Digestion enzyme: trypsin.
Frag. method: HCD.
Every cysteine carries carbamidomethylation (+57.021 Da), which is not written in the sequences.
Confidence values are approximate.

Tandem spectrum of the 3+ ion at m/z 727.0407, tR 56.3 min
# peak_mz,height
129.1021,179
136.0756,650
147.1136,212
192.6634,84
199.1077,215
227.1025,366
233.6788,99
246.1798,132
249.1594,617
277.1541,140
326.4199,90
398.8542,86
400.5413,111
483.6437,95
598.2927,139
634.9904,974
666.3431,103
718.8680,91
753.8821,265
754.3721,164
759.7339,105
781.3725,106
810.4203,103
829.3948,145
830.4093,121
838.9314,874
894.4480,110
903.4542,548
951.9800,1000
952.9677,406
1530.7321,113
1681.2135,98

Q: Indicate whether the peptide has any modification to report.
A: No, nothing to report.

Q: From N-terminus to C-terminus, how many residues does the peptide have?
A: Length: 19 residues.

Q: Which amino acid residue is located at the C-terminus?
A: Lysine (K)

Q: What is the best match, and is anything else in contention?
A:
* LYPEGLAQLARADDYEQVK	99%

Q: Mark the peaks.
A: 147.1136 = y1, 246.1798 = y2, 666.3431 = y5, 781.3725 = y6, 753.8821 = y13²⁺, 810.4203 = y14²⁺, 951.9800 = y17²⁺, 634.9904 = y17³⁺, 277.1541 = b2, 838.9314 = b15²⁺, 903.4542 = b16²⁺, 129.1021 = y1-H2O, 830.4093 = b15-NH3²⁺, 894.4480 = b16-H2O²⁺, 249.1594 = a2, 199.1077 = int PE-CO, 227.1025 = int PE, 136.0756 = immonium Y